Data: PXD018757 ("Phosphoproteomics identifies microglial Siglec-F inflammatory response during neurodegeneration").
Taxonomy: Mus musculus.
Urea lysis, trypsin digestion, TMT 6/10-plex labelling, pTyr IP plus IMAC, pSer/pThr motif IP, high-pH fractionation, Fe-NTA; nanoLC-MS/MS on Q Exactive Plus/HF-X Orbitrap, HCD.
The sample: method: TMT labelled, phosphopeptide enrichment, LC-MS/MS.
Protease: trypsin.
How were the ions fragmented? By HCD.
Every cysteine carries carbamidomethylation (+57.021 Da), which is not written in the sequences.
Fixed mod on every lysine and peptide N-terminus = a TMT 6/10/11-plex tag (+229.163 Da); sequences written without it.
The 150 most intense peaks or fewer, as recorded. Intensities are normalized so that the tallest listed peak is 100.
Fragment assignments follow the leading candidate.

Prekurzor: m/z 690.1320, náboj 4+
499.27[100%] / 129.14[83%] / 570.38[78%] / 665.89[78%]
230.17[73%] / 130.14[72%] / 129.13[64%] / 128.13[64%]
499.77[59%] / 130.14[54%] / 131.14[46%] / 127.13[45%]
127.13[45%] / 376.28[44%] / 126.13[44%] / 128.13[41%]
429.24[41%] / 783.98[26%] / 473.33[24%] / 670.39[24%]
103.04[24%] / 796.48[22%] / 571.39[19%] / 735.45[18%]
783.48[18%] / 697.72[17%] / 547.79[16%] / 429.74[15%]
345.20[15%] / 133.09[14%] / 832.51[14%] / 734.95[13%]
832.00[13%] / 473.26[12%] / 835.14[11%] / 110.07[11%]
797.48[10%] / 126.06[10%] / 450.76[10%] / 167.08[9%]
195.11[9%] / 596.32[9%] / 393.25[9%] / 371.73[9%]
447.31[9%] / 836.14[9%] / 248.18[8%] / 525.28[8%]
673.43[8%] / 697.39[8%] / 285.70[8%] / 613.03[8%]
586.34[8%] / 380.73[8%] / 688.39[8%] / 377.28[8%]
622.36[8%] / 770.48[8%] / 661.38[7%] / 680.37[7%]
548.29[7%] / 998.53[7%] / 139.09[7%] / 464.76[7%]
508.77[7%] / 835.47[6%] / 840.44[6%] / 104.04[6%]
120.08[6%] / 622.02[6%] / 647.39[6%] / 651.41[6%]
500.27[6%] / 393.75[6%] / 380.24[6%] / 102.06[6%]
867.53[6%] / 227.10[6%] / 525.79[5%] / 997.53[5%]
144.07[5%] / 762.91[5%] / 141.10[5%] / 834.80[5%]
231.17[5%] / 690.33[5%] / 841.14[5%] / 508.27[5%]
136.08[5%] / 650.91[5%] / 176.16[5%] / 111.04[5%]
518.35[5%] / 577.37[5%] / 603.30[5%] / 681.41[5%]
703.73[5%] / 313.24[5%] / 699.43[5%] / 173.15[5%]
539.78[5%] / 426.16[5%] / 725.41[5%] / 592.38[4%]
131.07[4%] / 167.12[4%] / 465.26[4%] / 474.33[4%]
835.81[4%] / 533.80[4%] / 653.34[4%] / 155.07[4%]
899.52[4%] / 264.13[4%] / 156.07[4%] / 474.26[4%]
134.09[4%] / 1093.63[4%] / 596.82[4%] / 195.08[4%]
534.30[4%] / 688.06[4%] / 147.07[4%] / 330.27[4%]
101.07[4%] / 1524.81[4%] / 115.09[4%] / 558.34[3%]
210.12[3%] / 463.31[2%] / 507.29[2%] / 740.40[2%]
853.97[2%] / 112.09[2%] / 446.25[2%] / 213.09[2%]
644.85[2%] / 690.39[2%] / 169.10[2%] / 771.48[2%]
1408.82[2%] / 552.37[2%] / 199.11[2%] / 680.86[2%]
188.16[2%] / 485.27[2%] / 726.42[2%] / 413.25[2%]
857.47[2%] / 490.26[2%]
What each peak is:
- 101.07: imm Q
- 102.06: imm E
- 112.09: imm R-NH3
- 120.08: imm F
- 126.13: reporter ion
- 127.13: reporter ion
- 127.13: reporter ion
- 128.13: reporter ion
- 128.13: reporter ion
- 129.13: reporter ion
- 129.14: reporter ion
- 130.14: reporter ion
- 130.14: reporter ion
- 131.14: reporter ion
- 141.10: PA-CO internal
- 167.12: PP-CO internal
- 169.10: PA internal
- 195.11: PP internal
- 199.11: PE-CO internal
- 227.10: PE internal
- 230.17: tag ion
- 231.17: tag ion iso1
- 285.70: y3++
- 345.20: b1
- 371.73: b4++
- 376.28: y1
- 377.28: y1 iso1
- 429.24: b5++
- 429.74: b5++ iso1
- 464.76: b6++
- 465.26: b6++ iso1
- 473.26: b2
- 473.33: y2
- 474.26: b2 iso1
- 474.33: y2 iso1
- 499.27: b7-H3PO4++
- 499.77: b7-H3PO4++ iso1
- 500.27: b7-H3PO4++ iso2
- 547.79: b8-H3PO4++
- 548.29: b8-H3PO4++ iso1
- 552.37: y3-H2O
- 558.34: a3
- 570.38: y3
- 571.39: y3 iso1
- 577.37: y6++
- 586.34: b3
- 596.32: b9-H3PO4++
- 596.82: b9-H3PO4++ iso1
- 644.85: b10-H3PO4++
- 650.91: y7++
- 651.41: y7++ iso1
- 673.43: PAFK internal
- 680.37: b11-H3PO4++
- 680.86: b11-H3PO4++ iso1
- 681.41: y4-H2O
- 699.43: y4
- 725.41: b4-NH3
- 726.42: b4-NH3 iso1
- 734.95: y9++
- 735.45: y9++ iso1
- 770.48: PPAFK internal
- 771.48: PPAFK internal iso1
- 783.48: y10++
- 783.98: y10++ iso1
- 796.48: y5
- 797.48: y5 iso1
- 832.00: y11++
- 832.51: y11++ iso1
- 840.44: b5-NH3
- 857.47: b5
- 867.53: PPPAFK internal
- 899.52: PAFKPE internal
- 997.53: b7-H3PO4
Rank 1: DQLRDAS(+79.97)PPPAFKPEPPK (prob. 0.99)
Mods: phosphorylation on S7; Molecular formula: C114[13C]12H201N27[15N]3O36P; Calculated monoisotopic mass: 2756.4871 Da; Error: +4.3 ppm; Intensity explained: 72%; Backbone bonds with an ion: 16 of 17; From protein: Tight junction protein 2 (Tjp2, Q9Z0U1); Organism: Mus musculus; Measured neutral mass: 2756.499 Da; Order not shown by the fragments: P10-A11